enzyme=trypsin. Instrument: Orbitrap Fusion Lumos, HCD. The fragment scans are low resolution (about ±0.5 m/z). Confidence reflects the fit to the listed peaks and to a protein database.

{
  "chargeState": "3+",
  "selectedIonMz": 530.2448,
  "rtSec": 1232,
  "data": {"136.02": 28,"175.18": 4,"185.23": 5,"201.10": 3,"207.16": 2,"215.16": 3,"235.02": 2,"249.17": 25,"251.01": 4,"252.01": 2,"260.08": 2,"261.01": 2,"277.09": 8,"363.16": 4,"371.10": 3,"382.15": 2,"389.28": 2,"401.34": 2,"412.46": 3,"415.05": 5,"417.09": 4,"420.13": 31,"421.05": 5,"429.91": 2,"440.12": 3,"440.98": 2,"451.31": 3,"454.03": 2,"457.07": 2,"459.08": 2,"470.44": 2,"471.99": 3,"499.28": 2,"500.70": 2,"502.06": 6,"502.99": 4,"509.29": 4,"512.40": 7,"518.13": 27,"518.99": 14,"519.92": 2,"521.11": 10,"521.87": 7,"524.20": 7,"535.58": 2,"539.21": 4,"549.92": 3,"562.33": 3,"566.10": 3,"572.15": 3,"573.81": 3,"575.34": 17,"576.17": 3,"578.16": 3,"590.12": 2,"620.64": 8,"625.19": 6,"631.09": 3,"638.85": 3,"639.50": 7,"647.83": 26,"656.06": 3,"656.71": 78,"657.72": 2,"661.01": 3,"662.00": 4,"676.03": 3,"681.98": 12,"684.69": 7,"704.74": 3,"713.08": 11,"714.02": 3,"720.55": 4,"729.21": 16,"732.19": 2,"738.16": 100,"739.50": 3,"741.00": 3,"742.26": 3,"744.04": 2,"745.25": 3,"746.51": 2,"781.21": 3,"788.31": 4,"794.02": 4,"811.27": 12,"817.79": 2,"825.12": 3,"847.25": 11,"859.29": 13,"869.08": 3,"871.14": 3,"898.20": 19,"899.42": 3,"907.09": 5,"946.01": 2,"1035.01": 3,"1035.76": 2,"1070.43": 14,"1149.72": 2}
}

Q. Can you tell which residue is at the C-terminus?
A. R = arginine.

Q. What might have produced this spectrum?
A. IYYNHSEYVGGMR
Est. probability: 99%
Also possible: none in contention

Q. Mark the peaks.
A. 363.16 is y3, 420.13 is y4, 811.27 is y7, 898.20 is y8, 518.13 is y9^2, 575.34 is y10^2, 656.71 is y11^2, 738.16 is y12^2, 277.09 is b2, 440.12 is b3, 1070.43 is b8, 647.83 is y11-H2O^2, 729.21 is y12-H2O^2, 249.17 is a2, 136.02 is imm Y, 421.05 is y4 iso1

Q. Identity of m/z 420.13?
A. That's y4 at m/z 420.13, in other words the last 4 residues (GGMR), charge 1+.

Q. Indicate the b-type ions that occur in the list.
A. b2, b3 and b8.

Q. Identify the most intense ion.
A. m/z 738.16 is identified as y12^2, representing the last 12 residues (YYNHSEYVGGMR), charge 2+.